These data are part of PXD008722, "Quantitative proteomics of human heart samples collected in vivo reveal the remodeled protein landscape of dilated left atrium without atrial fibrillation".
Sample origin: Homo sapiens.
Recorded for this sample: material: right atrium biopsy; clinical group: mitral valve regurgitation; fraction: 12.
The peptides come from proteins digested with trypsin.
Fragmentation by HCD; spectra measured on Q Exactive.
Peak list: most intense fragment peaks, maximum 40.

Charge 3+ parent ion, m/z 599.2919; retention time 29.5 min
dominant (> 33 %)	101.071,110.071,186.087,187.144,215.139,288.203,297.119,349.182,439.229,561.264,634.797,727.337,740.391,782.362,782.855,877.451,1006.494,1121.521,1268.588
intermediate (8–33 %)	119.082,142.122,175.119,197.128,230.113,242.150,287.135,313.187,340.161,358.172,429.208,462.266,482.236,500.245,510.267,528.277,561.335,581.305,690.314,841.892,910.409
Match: unassigned
Neutral mass: 1794.854 Da